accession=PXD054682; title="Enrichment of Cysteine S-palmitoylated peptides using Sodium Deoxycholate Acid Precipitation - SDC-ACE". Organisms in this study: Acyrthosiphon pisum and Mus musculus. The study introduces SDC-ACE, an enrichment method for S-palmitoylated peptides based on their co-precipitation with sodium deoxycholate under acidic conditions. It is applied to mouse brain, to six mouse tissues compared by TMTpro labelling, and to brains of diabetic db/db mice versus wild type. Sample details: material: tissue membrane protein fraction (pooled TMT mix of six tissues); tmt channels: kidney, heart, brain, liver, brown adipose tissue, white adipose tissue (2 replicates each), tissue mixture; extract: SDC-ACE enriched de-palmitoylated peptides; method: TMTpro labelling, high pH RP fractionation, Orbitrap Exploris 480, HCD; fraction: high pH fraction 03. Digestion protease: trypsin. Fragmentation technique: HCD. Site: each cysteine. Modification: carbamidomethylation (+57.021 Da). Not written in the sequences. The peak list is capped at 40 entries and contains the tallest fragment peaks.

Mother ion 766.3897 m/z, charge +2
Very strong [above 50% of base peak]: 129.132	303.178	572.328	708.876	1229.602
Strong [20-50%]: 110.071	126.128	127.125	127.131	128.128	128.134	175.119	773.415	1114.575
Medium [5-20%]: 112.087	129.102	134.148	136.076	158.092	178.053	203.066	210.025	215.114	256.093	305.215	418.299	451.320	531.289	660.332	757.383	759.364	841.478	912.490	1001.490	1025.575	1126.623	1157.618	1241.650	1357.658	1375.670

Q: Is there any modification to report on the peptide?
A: None.

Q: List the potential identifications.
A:
* DSADTLRLELDAGR [0.99]

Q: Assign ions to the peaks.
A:
* 112.087 = imm R-NH3
* 158.092 = y(1)-NH3+
* 175.119 = y(1)+
* 203.066 = b(2)+
* 215.114 = y(2)-NH3+
* 256.093 = b(3)-H2O+
* 303.178 = y(3)+
* 531.289 = y(5)+
* 572.328 = y(10)++
* 660.332 = y(6)+
* 708.876 = y(13)++
* 757.383 = precursor-H2O++
* 759.364 = b(7)+
* 773.415 = y(7)+
* 912.490 = y(8)-NH3+
* 1001.490 = b(9)+
* 1025.575 = y(9)-NH3+
* 1114.575 = b(10)+
* 1126.623 = y(10)-NH3+
* 1229.602 = b(11)+
* 1241.650 = y(11)-NH3+
* 1357.658 = b(13)+

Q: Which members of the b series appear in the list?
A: b2, b7, b9, b10, b11 and b13.

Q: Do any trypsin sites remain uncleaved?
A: After R7; 1 in total.

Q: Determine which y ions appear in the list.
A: y1, y3, y5, y6, y7, y10 and y13.

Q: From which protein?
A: Neurexin-1 (Nrxn1, Q9CS84, Mus musculus), residues 769 to 782.